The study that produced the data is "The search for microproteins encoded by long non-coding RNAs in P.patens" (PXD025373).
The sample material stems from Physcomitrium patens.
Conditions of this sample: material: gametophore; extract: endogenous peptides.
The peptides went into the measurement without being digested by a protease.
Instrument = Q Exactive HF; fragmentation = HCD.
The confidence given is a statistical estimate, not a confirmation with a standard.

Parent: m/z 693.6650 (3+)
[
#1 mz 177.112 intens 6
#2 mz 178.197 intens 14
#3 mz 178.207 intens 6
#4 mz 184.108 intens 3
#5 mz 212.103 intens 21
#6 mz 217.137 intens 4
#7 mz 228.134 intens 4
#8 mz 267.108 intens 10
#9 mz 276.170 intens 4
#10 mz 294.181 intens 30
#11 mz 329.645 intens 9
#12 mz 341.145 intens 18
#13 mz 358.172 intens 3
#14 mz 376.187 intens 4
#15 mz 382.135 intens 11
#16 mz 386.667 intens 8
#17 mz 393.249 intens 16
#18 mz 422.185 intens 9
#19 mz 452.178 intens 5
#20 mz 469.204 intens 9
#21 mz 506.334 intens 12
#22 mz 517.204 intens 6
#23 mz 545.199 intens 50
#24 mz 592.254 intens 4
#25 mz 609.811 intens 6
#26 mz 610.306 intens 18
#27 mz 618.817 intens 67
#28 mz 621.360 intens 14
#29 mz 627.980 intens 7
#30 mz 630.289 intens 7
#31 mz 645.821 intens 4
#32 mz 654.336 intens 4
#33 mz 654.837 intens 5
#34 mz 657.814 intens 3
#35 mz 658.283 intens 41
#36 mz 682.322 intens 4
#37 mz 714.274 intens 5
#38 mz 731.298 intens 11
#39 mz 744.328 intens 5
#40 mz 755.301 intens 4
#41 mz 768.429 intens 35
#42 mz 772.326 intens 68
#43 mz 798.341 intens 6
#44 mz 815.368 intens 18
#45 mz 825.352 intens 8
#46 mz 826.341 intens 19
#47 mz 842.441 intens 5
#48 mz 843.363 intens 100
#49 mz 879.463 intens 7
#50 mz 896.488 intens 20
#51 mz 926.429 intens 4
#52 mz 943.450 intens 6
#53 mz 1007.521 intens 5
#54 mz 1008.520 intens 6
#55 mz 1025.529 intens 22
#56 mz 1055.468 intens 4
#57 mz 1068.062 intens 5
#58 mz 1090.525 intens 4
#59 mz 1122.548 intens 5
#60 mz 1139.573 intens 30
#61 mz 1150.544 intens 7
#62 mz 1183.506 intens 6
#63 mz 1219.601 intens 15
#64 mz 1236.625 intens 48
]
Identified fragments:
- y2+ +FK, 294.181
- y3+ +V, 393.249
- y4+ +I, 506.334
- y5+ +D, 621.360
- y6+ +F, 768.429
- y7+ +Q, 896.488
- y8+ +E, 1025.529
- y9+ +N, 1139.573
- y10+ +P, 1236.625
- y10++, 618.817
- y11++ +A, 654.336
- b2+ +HE, 267.108
- b3+ +D, 382.135
- b4+ +Y, 545.199
- b5+ +L, 658.283
- b5++, 329.645
- b6+ +N, 772.326
- b6++, 386.667
- b7+ +A, 843.363
- b7++, 422.185
- b10+ +PNE, 1183.506
- b10++, 592.254
- y2-H2O+, 276.170
- y7-NH3+, 879.463
- y8-H2O+, 1007.521
- y9-NH3+, 1122.548
- y10-NH3+, 1219.601
- y10-H2O++, 609.811
- y10-NH3++, 610.306
- y11-NH3++, 645.821
- b6-NH3+, 755.301
- b7-H2O+, 825.352
- b7-NH3+, 826.341
- a4+, 517.204
- a5+, 630.289
- a6+, 744.328
- a7+, 815.368
- PN-CO internal, 184.108
- PN internal, 212.103
- LN internal, 228.134
- PNE internal, 341.145
- FDI internal, 376.187
- PNEQ internal, 469.204
- PNEQFD internal, 731.298
- y11++ isotope, 654.837
- y8-H2O+ isotope, 1008.520
Ranked matches: {"HEDYLNAPNEQFDIVFK": "high"}
Elemental formula: C95H135N23O30 | Precursor error: -0.6 ppm | Bonds covered: 14 of 16 | Protein match: Plastocyanin (LOC112295042, A9RDX6) | Protein positions: 126-142 | Residues the ladder does not order: H1-E2, F16-K17